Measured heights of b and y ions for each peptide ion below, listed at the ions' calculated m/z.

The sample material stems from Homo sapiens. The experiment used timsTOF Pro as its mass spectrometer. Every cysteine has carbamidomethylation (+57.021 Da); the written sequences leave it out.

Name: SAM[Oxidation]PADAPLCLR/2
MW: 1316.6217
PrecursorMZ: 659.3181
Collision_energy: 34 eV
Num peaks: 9
448.2337 694 y3
474.2017 573 b5
561.3177 369 y4
658.3705 776 y5
660.2657 484 b7
729.4076 999 y6
844.4346 325 y7
915.4717 369 y8
1012.5244 922 y9

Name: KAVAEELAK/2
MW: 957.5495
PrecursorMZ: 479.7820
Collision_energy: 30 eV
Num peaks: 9
370.2449 727 b4
460.2766 727 y4
589.3192 795 y5
628.3301 999 b6
660.3563 795 y6
741.4141 727 b7
759.4247 921 y7
812.4512 407 b8
830.4618 582 y8

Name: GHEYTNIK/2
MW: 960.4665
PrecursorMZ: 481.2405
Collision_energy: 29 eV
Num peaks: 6
195.0876 781 b2
324.1302 999 b3
588.2413 562 b5
638.3508 758 y5
702.2842 723 b6
767.3934 678 y6

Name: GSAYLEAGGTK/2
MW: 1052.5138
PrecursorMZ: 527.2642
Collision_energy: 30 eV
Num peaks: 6
433.2405 649 y5
562.2831 699 y6
675.3672 829 y7
838.4305 789 y8
907.4156 999 b10
909.4677 639 y9

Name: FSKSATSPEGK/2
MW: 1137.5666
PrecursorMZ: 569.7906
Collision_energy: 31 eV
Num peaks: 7
430.2296 564 y4
450.2347 999 b4
517.2617 831 y5
618.3093 613 y6
689.3464 999 y7
709.3515 890 b7
776.3785 920 y8

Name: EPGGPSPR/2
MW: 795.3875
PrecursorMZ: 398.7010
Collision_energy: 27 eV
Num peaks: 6
272.1717 628 y2
359.2037 547 y3
456.2565 999 y4
513.2780 465 y5
570.2994 704 y6
667.3522 591 y7

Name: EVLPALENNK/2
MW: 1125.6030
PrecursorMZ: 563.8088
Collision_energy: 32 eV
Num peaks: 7
342.2024 405 b3
375.1987 281 y3
504.2412 419 y4
617.3253 612 y5
688.3624 833 y6
785.4152 999 y7
898.4993 479 y8

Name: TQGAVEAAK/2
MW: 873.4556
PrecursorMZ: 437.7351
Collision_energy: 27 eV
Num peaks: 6
230.1135 572 b2
418.2296 994 y4
517.2980 433 y5
588.3351 443 y6
645.3566 999 y7
773.4152 150 y8